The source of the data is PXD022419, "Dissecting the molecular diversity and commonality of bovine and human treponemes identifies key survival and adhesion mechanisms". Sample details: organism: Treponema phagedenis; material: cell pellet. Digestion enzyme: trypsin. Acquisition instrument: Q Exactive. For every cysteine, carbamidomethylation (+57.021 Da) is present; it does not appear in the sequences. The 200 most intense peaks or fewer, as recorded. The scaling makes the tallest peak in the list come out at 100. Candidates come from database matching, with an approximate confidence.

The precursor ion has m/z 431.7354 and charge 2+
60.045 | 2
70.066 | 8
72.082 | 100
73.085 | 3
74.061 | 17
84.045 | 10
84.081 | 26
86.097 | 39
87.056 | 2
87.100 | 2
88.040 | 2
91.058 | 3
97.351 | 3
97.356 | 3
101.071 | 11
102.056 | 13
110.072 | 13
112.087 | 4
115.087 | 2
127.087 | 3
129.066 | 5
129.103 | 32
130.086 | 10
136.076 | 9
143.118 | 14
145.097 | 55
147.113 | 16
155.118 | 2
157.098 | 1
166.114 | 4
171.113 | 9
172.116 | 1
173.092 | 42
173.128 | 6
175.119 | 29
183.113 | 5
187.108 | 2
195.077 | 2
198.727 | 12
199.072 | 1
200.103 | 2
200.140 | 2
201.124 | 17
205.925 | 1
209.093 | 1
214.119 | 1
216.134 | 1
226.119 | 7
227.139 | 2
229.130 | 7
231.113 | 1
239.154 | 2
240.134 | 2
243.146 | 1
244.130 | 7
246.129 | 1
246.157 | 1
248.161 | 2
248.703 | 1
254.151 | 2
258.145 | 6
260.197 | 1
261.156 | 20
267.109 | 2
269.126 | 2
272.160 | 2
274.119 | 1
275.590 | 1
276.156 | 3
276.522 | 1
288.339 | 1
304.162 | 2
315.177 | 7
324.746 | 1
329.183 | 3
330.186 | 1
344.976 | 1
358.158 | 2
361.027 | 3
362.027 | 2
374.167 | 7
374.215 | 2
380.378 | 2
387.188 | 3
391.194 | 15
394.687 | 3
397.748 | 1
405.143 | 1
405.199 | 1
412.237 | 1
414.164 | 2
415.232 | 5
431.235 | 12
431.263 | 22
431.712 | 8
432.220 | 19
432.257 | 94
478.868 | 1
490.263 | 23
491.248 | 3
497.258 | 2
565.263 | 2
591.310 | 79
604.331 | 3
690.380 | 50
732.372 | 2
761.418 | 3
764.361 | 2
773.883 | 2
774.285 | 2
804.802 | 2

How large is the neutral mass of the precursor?
Computed: 861.456 Da. Method: (m/z − 1.00728) × 2.

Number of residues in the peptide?
It contains 8 residues.

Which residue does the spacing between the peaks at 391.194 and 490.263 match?
Gap of 99.069 observed, consistent with residue mass 99.068 for valine (V).

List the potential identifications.
1. TAVTVSER, near certain

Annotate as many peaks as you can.
y1 175.119, y2 304.162, y3 391.194, y4 490.263, y5 591.310, y6 690.380, y7 761.418, b2 173.092, b3 272.160, y3-NH3 374.167, b3-H2O 254.151, a1 74.061, a2 145.097, internal AV-CO 143.118, internal AV 171.113, internal VT-CO 173.128, internal VT-H2O 183.113, internal VS 187.108, internal VT 201.124, Imm-S 60.045, Imm-V 72.082, Imm-E-H2O 84.045, Imm-E 102.056, Imm-R-NH3 112.087, Imm-V iso1 73.085, internal AV iso1 172.116

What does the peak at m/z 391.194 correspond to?
m/z 391.194 represents y3, namely the last 3 residues (SER), charge 1+.

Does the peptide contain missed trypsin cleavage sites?
No.